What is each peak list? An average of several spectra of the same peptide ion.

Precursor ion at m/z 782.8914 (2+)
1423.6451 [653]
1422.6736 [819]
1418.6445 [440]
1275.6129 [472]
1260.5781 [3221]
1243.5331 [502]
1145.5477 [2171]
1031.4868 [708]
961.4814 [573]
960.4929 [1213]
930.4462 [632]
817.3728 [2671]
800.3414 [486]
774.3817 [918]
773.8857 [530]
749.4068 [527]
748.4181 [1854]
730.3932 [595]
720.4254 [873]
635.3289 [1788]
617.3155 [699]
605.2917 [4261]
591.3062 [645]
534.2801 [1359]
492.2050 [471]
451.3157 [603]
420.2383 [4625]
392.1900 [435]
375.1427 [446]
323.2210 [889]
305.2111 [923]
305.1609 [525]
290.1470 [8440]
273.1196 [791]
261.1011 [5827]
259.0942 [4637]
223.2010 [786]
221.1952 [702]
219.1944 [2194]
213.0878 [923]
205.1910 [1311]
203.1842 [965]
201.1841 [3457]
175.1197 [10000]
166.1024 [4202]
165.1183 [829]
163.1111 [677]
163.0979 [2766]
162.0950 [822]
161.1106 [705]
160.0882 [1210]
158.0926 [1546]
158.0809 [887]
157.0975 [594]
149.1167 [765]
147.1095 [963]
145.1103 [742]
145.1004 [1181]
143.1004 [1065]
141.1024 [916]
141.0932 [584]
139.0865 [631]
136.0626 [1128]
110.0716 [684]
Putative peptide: (+304.21)-DNTLPDLSDDR 99%
Elemental formula: C57[13C]7H105N18[15N]O26
Theoretical neutral mass: 1563.7683 Da
Explained intensity: 49%
Protein match: Protein AsmA (asmA, P28249)
Location: 131-141
Organism: Escherichia coli
Fragment matches:
175.1197,y1+ +R
290.1470,y2+ +D
492.2050,y4+ +SD
605.2917,y5+ +L
817.3728,y7+ +PD
930.4462,y8+ +L
1031.4868,y9+ +T
1145.5477,y10+ +N
420.2383,b1+ +(+304.21)-D
534.2801,b2+ +N
635.3289,b3+ +T
748.4181,b4+ +L
960.4929,b6+ +PD
1275.6129,b9+ +LSD
158.0926,y1-NH3+
273.1196,y2-NH3+
800.3414,y7-NH3+
617.3155,b3-H2O+
730.3932,b4-H2O+
720.4254,a4+
773.8857,parent-H2O++
774.3817,parent-NH3++
213.0878,int(PD)
305.2111,cleaved tag
961.4814,b6+ M+1

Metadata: Origin (species): Escherichia coli. Frag. method: HCD.